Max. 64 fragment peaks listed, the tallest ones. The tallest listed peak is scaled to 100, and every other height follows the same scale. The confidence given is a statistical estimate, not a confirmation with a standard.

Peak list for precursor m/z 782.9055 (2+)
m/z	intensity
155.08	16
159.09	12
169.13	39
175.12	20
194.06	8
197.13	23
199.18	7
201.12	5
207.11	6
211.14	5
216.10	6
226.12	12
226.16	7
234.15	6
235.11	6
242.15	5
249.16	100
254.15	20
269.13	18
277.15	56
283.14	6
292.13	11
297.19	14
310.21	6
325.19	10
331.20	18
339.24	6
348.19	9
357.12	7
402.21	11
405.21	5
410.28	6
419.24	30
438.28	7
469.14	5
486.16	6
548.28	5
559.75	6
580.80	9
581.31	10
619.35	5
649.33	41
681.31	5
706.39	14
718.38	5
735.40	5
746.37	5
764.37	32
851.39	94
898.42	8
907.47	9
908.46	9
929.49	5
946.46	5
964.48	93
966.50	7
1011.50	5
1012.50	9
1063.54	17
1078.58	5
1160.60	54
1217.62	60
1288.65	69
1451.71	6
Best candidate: LYAGPVLSDTEPFR - 99%
PTMs: none | Mass error: +2.0 ppm | Matched intensity: 75% | Bonds covered: 11 of 13 | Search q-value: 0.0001 | Measured neutral mass: 1563.796 Da
Fragment ions:
ion	m/z
internal GP	155.08
internal PV-CO	169.13
y(1)	175.12
internal PV	197.13
internal LS	201.12
internal YA-CO	207.11
internal AGP	226.12
internal YA	235.11
a(2)	249.16
internal GPV	254.15
b(2)	277.15
internal YAG	292.13
internal PVL	310.21
internal AGPV	325.19
b(3)	348.19
y(3)-NH3	402.21
b(4)	405.21
y(3)	419.24
y(4)	548.28
y(10)^2	580.80
y(10)^2 isotope	581.31
y(5)	649.33
y(7)	851.39
y(8)-H2O	946.46
y(8)	964.48
y(9)	1063.54
y(10)	1160.60
y(11)	1217.62
y(12)	1288.65
y(13)	1451.71

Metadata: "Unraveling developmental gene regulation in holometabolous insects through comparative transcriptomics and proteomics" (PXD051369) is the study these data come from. Material from Bombyx mori was analysed. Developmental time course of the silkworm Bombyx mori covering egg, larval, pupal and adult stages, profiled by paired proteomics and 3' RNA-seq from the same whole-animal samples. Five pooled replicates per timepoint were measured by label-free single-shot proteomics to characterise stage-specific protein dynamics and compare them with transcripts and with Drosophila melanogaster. Sample details: material: whole animal; time: egg, freshly laid (white); stage: egg. Enzyme used for proteolysis: trypsin. Which instrument and fragmentation? Orbitrap Exploris 480 and HCD.